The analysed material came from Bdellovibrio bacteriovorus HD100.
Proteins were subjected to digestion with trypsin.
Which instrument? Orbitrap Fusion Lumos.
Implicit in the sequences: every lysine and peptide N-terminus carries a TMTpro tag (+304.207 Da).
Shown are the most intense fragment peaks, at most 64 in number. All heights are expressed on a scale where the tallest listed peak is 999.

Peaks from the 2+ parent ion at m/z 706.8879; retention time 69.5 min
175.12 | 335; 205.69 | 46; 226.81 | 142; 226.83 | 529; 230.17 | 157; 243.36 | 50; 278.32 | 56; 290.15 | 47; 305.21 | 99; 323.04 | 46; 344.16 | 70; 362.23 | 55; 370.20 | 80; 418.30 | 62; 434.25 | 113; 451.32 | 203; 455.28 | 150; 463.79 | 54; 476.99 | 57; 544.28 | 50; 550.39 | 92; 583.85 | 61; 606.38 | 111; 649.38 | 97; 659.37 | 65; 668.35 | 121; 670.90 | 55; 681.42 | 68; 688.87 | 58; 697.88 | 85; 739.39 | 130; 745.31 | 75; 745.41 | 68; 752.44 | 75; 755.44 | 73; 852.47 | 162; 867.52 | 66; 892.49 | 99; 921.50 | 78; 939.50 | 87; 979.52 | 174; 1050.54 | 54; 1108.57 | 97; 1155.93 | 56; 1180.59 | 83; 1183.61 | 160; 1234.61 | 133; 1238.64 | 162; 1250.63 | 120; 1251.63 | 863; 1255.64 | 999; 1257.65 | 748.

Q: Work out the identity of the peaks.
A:
175.12  y1
290.15  y2
745.41  y7
892.49  y8
979.52  y9
434.25  b1
668.35  b3
739.39  b4
852.47  b5
939.50  b6
1238.64  b9
344.16  y3-NH3
544.28  y5-NH3
921.50  b6-H2O
697.88  precursor-H2O²⁺
305.21  cleaved tag

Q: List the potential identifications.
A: ESFALSLADR
Match probability: 99%

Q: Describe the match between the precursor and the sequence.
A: Calculated m/z: 706.8889; error: -1.4 ppm.